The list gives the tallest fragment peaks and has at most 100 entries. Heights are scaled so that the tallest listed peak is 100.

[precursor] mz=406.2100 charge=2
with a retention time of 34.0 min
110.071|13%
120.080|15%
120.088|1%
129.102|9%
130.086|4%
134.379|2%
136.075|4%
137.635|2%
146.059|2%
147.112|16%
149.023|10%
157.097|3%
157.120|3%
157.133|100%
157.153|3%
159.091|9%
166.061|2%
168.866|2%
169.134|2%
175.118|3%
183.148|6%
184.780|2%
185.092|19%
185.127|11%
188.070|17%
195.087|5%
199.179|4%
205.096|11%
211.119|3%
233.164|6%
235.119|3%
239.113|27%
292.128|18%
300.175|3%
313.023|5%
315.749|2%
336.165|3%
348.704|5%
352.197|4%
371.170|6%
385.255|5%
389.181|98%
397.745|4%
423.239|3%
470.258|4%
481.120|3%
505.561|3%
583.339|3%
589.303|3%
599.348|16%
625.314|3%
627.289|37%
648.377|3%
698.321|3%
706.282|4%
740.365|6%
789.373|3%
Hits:
1. AITHPSW (confidence 90%)
Calculated monoisotopic mass: 810.4024 Da; Share of listed intensity explained: 67%; Backbone bonds with an ion: 5 of 6; Protein: Chymotrypsin-like protease CTRL-1 (CTRL, P40313); Residues: 107-113; Taxon: Homo sapiens; Stretches of unproven order: T3-H4
Annotation: {"205.096": "y1", "292.128": "y2", "389.181": "y3", "627.289": "y5", "740.365": "y6", "185.127": "b2", "423.239": "b4", "371.170": "y3-H2O", "589.303": "b6-H2O", "157.133": "a2", "157.097": "int PS-CO", "185.092": "int PS", "211.119": "int TH-CO", "235.119": "int HP", "239.113": "int TH", "336.165": "int THP", "352.197": "int ITH", "110.071": "imm. H", "159.091": "imm. W"}

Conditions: Species sampled: Homo sapiens. Precursor fragmentation: HCD.